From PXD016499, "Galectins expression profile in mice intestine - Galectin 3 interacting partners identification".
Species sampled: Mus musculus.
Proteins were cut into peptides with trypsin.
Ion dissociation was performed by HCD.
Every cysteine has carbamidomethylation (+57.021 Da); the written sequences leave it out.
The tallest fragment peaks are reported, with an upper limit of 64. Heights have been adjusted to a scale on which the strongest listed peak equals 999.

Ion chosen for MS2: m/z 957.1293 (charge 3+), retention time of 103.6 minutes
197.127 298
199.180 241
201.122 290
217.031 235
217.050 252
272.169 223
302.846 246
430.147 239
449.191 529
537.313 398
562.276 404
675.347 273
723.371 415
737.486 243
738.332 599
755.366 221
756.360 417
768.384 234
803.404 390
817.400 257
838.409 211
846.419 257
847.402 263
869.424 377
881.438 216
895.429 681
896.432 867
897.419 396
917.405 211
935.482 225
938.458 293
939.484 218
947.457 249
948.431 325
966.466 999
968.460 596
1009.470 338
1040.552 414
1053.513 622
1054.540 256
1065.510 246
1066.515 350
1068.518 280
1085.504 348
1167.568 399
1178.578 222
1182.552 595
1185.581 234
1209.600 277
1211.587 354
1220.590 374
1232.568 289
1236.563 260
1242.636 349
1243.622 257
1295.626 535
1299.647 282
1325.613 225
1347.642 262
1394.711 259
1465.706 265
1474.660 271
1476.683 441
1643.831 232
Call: VPSGGQELTSEFNEVLESYQLLCNR
Match confidence: confident, 99%
Precursor mass error: +2.1 ppm
Share of listed intensity explained: 32%
Backbone bonds with an ion: 15 of 24
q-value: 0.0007
Protein: Utrophin (Utrn, E9Q6R7)
Order not shown by the fragments: V1-P2, S3-G5, Q6-L8, S10-E11, N13-E14, C23-R25
Peak annotations:
b2 197.127
y3 449.191
y4 562.276
y5 675.347
b8 768.384
y6 803.404
b9 869.424
b10-H2O 938.458
y15-H2O++ 948.431
y7 966.466
y8 1053.513
b11 1085.504
y9 1182.552
b12 1232.568
y20++ 1236.563
y10 1295.626
y11 1394.711